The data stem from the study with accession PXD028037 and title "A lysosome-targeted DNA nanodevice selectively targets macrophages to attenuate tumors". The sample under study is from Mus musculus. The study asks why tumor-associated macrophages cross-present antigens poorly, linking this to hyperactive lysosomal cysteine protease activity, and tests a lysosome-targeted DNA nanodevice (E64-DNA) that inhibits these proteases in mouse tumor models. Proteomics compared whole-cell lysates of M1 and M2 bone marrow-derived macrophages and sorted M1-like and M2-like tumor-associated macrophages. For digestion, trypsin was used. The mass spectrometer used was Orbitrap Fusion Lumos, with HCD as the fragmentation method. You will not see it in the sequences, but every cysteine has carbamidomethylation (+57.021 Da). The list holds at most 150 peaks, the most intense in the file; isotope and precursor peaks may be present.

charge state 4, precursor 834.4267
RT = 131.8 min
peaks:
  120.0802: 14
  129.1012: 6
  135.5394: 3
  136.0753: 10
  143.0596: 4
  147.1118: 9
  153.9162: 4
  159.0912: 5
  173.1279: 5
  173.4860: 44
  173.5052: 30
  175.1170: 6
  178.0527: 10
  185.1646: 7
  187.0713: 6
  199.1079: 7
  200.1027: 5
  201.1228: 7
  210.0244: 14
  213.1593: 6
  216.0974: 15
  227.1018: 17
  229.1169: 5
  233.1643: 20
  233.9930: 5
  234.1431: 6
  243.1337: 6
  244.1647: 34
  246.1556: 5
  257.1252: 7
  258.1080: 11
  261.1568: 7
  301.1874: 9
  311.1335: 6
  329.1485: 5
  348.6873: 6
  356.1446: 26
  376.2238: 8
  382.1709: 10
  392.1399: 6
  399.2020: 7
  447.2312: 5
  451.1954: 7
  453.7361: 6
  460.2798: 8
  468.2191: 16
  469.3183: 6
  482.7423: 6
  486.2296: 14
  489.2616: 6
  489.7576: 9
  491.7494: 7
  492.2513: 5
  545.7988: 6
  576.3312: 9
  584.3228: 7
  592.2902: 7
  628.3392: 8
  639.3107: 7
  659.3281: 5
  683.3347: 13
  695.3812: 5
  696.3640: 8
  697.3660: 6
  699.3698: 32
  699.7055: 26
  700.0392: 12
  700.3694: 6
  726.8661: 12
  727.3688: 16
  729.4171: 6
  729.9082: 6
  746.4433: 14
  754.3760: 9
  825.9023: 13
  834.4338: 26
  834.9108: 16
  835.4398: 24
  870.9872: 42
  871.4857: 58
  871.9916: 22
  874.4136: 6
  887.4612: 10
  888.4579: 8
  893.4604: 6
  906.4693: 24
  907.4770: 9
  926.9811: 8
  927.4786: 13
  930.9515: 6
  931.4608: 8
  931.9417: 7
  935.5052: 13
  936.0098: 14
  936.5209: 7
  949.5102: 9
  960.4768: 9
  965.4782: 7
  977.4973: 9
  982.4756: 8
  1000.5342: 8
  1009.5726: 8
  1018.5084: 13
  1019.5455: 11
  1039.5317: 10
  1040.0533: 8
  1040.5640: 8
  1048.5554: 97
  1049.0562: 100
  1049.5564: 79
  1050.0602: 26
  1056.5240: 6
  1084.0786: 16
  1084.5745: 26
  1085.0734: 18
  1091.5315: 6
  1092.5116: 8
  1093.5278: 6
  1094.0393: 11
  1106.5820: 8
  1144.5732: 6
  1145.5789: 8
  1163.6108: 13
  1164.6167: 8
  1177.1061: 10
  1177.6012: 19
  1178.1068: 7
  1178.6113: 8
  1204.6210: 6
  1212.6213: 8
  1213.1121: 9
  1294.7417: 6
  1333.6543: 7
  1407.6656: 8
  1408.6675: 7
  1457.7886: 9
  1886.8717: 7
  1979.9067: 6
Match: QGAAASPLSQAGEAPEEPSVYATLAAARPEAVPK
Chance of being right: 0.90
Lower-ranked matches: none
Formula: C145H232N40O50; Monoisotopic mass: 3333.6841 Da; Mass error: -1.9 ppm; Explained intensity: 52%; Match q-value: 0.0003; Observed mass: 3333.678 Da; Order taken from the database: Q1-A3, P7-L8, S9-Q10, P15-E16, P18-V20, A22-L24, A25-V32
Marked peaks: 129.10 y1-H2O; 136.08 Y immonium; 147.11 y1; 200.10 int(GAA); 244.16 y2; 257.13 b3; 258.11 int(AGE); 311.13 b4-NH3; 356.14 int(PEE); 382.17 b5-NH3; 399.20 b5; 468.22 b6-H2O; 486.23 b6; 696.36 b8; 697.37 b8 isotope; 699.37 y20 3+; 699.71 y20 3+ isotope; 700.04 y20 3+ 2nd isotope; 700.37 y20 3+ 3rd isotope; 729.42 y14 2+; 870.99 y17 2+; 871.49 y17 2+ isotope; 871.99 y17 2+ 2nd isotope; 893.46 b10-H2O; 926.98 y18-NH3 2+; 927.48 y18-NH3 2+ isotope; 935.51 y18 2+; 936.01 y18 2+ isotope; 965.48 b11-NH3; 982.48 b11; 1009.57 y10; 1039.53 b12; 1040.05 y20-NH3 2+; 1040.56 y20-NH3 2+ isotope; 1048.56 y20 2+; 1049.06 y20 2+ isotope; 1049.56 y20 2+ 2nd isotope; 1050.06 y20 2+ 3rd isotope; 1084.08 y21 2+; 1084.57 y21 2+ isotope; 1085.07 y21 2+ 2nd isotope; 1177.11 y23 2+; 1177.60 y23 2+ isotope; 1178.11 y23 2+ 2nd isotope; 1178.61 y23 2+ 3rd isotope; 1212.62 y24 2+; 1294.74 y13; 1457.79 y14